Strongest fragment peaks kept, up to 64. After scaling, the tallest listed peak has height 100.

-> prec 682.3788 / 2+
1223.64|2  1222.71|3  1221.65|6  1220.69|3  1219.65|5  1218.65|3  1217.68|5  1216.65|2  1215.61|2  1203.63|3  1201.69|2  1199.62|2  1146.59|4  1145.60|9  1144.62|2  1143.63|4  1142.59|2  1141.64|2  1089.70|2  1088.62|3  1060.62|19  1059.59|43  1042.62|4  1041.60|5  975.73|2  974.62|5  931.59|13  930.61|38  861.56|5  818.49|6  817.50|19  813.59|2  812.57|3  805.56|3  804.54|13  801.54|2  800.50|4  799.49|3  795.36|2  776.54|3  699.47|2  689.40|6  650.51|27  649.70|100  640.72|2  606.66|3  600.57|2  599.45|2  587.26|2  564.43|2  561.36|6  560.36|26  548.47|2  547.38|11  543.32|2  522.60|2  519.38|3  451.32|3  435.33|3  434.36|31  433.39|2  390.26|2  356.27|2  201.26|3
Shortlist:
1. (+304.21)-EIQEGLNTR: very high
Chemical formula: C50[13C]7H98N17[15N]O20
Theoretical neutral mass: 1362.7410 Da
Mass error: +1.5 ppm
Matched intensity: 42%
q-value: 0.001
Measured neutral mass: 1362.743 Da
Order not fixed by the main ion series: T8-R9
Fragment ions:
| m/z | ion |
|---|---|
| 390.26 | y_3 |
| 560.36 | y_5 |
| 689.40 | y_6 |
| 817.50 | y_7 |
| 930.61 | y_8 |
| 434.36 | b_1 |
| 547.38 | b_2 |
| 804.54 | b_4 |
| 861.56 | b_5 |
| 974.62 | b_6 |
| 1088.62 | b_7 |
| 543.32 | y_5-NH3 |
| 799.49 | y_7-H2O |
| 800.50 | y_7-NH3 |
| 519.38 | a_2 |
| 776.54 | a_4 |
| 435.33 | b_1 isotope |
| 548.47 | b_2 isotope |
| 561.36 | y_5 isotope |
| 801.54 | y_7-NH3 isotope |
| 805.56 | b_4 isotope |
| 818.49 | y_7 isotope |
| 931.59 | y_8 isotope |
| 975.73 | b_6 isotope |
| 1089.70 | b_7 isotope |

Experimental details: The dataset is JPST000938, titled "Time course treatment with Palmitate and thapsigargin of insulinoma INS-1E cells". Sample origin: Rattus rattus. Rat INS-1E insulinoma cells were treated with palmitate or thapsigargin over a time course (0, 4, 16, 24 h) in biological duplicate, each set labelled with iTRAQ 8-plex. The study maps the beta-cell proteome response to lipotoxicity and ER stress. Sample details: material: INS-1E insulinoma cells; strain: INS-1E. Digestion was done with trypsin. The mass spectrometer used was LTQ Orbitrap Velos, with CID as the fragmentation method. Fragment m/z values are accurate only to about 0.5.